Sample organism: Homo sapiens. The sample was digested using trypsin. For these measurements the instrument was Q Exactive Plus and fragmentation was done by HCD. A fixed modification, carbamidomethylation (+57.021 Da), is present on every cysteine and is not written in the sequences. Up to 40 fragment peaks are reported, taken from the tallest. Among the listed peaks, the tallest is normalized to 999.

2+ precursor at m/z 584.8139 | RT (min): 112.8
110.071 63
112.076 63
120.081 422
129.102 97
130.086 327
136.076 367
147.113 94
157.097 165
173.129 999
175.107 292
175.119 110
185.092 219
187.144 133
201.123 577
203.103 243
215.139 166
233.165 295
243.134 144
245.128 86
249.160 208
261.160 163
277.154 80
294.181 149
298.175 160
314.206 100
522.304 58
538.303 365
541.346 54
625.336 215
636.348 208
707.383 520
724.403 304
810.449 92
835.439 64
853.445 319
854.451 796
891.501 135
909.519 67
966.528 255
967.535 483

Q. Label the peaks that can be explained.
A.
* 120.081 = immonium F
* 129.102 = y1-H2O
* 130.086 = y1-NH3
* 147.113 = y1
* 175.107 = a2
* 185.092 = b2-H2O
* 187.144 = internal TL-CO
* 203.103 = b2
* 215.139 = internal TL
* 243.134 = internal LE
* 245.128 = internal PF
* 277.154 = y2-NH3
* 294.181 = y2
* 298.175 = b3-H2O
* 538.303 = y4
* 625.336 = y5
* 707.383 = y6-NH3
* 724.403 = y6
* 835.439 = y7-H2O
* 853.445 = y7
* 966.528 = y8

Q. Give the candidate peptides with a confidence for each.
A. TTLEVSPFFK - confident
Looks chimeric with: SIIFANYIAR/2 at m/z 584.33, with y1 175.119, b2 201.123, b3 314.206, y4 522.304, y5 636.348, y7 854.451, y8 967.535